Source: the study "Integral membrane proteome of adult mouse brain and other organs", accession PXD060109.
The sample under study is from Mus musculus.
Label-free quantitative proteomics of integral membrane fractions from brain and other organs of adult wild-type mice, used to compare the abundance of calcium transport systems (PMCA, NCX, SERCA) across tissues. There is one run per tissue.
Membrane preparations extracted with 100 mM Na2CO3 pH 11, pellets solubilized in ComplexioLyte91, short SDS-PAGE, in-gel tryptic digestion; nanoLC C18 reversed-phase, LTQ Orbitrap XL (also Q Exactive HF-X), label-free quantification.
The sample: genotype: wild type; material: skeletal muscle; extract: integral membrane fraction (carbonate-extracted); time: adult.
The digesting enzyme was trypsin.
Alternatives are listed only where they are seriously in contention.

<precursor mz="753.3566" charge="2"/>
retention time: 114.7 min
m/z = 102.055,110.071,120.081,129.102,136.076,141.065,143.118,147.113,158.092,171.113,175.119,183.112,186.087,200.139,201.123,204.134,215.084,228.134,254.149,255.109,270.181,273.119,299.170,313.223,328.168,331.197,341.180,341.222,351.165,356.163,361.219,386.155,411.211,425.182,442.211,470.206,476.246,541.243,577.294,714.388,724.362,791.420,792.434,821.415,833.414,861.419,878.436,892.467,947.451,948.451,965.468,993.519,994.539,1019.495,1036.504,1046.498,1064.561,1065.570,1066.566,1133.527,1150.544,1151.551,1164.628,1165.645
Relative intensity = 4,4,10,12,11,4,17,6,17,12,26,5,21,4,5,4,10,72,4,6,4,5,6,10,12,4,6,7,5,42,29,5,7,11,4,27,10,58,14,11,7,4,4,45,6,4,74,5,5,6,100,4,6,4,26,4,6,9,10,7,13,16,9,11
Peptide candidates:
1. C[+39.9949]VINASGPFTDSVR, more likely than not, 70%
Precursor neutral mass: 1504.699 Da
Peak annotations: 965.47 is y9+, 878.44 is y8+, 228.13 is internal-IN, 541.24 is b5+, 821.42 is y7+, 356.16 is b3+, 361.22 is y3+, 470.21 is b4+, 175.12 is y1+, 1036.50 is y10+, 186.09 is internal-NA, 158.09 is y1-NH3+, 1151.55 is y11+ 13C, 577.29 is y5+, 1150.54 is y11+, 328.17 is a3+, 476.25 is y4+, 120.08 is immonium F, 215.08 is a2+, 724.36 is y6+, 1133.53 is y11-NH3+, 411.21 is y7++, 948.45 is y9-H2O+ 13C, 299.17 is internal-INA, 255.11 is internal-NAS-H2O, 947.45 is y9-H2O+, 273.12 is internal-NAS, 442.21 is a4+, 200.14 is internal-IN-CO